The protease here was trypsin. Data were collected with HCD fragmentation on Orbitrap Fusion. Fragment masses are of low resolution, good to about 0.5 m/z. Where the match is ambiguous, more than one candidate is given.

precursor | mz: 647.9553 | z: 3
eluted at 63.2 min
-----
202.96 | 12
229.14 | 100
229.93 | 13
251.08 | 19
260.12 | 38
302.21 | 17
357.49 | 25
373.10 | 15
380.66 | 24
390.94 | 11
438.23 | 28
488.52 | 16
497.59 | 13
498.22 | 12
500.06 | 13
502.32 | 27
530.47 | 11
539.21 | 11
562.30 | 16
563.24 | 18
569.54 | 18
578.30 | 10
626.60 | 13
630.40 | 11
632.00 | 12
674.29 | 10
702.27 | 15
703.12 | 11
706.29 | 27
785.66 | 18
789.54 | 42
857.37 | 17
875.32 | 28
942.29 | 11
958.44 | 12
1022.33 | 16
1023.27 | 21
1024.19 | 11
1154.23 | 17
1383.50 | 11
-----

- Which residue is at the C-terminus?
  It is leucine or isoleucine (L/I).

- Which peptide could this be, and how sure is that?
  DSYM[Oxidation]HPQFMSDVMKPL [0.98]

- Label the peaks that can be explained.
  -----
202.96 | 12 [b2]
229.14 | 100 [y2]
229.93 | 13 [unassigned]
251.08 | 19 [unassigned]
260.12 | 38 [unassigned]
302.21 | 17 [unassigned]
357.49 | 25 [unassigned]
373.10 | 15 [unassigned]
380.66 | 24 [unassigned]
390.94 | 11 [unassigned]
438.23 | 28 [b7^2]
488.52 | 16 [y4]
497.59 | 13 [unassigned]
498.22 | 12 [unassigned]
500.06 | 13 [unassigned]
502.32 | 27 [unassigned]
530.47 | 11 [unassigned]
539.21 | 11 [unassigned]
562.30 | 16 [unassigned]
563.24 | 18 [unassigned]
569.54 | 18 [unassigned]
578.30 | 10 [unassigned]
626.60 | 13 [unassigned]
630.40 | 11 [unassigned]
632.00 | 12 [unassigned]
674.29 | 10 [unassigned]
702.27 | 15 [y6]
703.12 | 11 [unassigned]
706.29 | 27 [y12-H2O^2]
785.66 | 18 [unassigned]
789.54 | 42 [y7]
857.37 | 17 [b14^2 or b7-H2O]
875.32 | 28 [b7]
942.29 | 11 [unassigned]
958.44 | 12 [unassigned]
1022.33 | 16 [b8]
1023.27 | 21 [unassigned]
1024.19 | 11 [unassigned]
1154.23 | 17 [unassigned]
1383.50 | 11 [unassigned]
-----

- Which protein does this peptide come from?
  ABC transporter E family member 2 (ABCE2, Q8LPJ4), residues 440 to 455.

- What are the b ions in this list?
  b2, b7 and b8.

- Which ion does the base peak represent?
  The m/z 229.14 peak is y2, meaning the last 2 residues (PL), charge 1+.